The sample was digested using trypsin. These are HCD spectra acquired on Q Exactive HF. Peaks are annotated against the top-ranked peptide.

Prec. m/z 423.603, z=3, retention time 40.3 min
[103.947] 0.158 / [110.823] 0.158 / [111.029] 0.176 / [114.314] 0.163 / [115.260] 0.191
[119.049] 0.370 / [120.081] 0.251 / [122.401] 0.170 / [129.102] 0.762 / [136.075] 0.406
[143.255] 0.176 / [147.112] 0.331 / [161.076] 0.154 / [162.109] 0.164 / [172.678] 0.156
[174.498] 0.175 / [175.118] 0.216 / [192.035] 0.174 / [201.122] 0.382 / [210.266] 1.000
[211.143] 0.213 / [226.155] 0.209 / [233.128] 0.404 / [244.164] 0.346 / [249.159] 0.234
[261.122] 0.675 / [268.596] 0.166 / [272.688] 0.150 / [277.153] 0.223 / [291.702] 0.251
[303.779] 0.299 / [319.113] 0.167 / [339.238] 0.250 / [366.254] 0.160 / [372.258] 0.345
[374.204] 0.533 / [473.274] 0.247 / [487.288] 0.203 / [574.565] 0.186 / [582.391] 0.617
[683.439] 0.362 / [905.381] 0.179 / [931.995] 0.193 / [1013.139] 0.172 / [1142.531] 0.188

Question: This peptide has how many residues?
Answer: A total of 11 residues.

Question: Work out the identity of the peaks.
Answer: 147.112 y1, 244.164 y2, 372.258 y3, 582.391 y5, 291.702 y5^2, 683.439 y6, 211.143 b2, 374.204 b3, 487.288 b4, 129.102 y1-H2O, 226.155 y2-H2O, 339.238 int PIK, 473.274 int PYIV, 136.075 immonium Y

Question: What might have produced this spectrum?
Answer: IPYIVTPIKPK 99%

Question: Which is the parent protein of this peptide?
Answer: Probable serine/threonine-protein kinase samkC (LOC116293472, A0A6P8HVU1, Actinia tenebrosa), residues 143 to 153.